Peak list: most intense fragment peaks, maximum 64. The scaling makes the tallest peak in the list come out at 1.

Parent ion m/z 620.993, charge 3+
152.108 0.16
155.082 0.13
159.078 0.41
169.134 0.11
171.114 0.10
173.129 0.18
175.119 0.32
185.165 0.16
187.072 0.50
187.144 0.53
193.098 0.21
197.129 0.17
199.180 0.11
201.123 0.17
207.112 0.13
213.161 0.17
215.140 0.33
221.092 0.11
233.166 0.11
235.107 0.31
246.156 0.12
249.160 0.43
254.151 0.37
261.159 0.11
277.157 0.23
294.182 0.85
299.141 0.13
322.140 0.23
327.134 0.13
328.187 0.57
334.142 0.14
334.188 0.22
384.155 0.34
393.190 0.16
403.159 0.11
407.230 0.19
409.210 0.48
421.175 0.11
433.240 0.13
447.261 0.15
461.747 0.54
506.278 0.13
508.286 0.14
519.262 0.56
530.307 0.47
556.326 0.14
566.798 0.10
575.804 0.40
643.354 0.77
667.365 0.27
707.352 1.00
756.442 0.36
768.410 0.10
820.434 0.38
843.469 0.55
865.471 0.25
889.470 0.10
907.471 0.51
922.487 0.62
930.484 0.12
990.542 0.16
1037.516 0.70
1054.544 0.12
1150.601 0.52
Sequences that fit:
1. LTGYYILN[+0.9840]GPTHGANLR (confidence 99%)
Modifications: deamidation on N8
Chemical formula: C84H129N23O25
Monoisotopic mass: 1859.9530 Da
Cleavages seen: 9 of 16
Protein: Vitellogenin domain-containing protein (101743290, A0A8R2M810)
Location: 1158-1174
Species: Bombyx mori
Observed mass: 1859.957 Da
Peak annotations:
ion	m/z
y10	1037.516
y9	922.487
y10++	519.262
y9++	461.747
a2	187.144
y11	1150.601
y5	530.307
y11++	575.804
b3-H2O	254.151
int GYY	384.155
b2	215.140
y1	175.119
y6	667.365
y8	865.471
int TGY	322.140
y6++	334.188
b2-H2O	197.129
int GPTH	393.190
y8++	433.240
y11-H2O++	566.798
y7	768.410

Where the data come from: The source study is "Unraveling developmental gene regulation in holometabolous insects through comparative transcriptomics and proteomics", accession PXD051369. The sample originates from Bombyx mori. The sample: material: whole animal; time: pupa, day 3 post-pupation; stage: pupa. Digestion: trypsin. Instrument: Orbitrap Exploris 480 (fragmentation by HCD).